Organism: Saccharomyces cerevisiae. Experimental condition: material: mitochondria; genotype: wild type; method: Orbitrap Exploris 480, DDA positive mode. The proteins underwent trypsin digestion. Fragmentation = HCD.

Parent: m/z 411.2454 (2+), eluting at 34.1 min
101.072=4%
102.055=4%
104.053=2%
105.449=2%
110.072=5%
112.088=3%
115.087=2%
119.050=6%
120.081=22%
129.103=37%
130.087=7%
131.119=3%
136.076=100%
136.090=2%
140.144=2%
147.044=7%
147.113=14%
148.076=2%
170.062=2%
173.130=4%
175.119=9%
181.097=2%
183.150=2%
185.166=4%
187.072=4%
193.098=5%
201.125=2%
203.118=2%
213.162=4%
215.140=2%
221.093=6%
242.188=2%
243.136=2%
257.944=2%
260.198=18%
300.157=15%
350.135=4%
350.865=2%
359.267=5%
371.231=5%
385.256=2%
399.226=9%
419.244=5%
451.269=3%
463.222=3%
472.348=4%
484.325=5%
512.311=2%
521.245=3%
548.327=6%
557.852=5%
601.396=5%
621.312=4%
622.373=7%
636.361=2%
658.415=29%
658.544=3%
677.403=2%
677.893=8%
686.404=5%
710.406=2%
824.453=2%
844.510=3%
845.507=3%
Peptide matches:
#1 YGELVLK - 99%
Elemental formula: C39H64N8O11 | Intensity explained: 63% | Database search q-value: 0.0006 | Order taken from the database: none
Assigned peaks: immonium Y 136.076; y1-H2O 129.103; y6 658.415; y2 260.198; internal GEL 300.157; y1 147.113; internal GELV 399.226; y1-NH3 130.087; b2 221.093; a2 193.098; y3 359.267; y5 601.396; b3 350.135; internal GE 187.072; internal LV 213.162; internal LV-CO 185.166; immonium E 102.055; y4 472.348; b4 463.222; y2-H2O 242.188; internal EL-CO 215.140; internal EL 243.136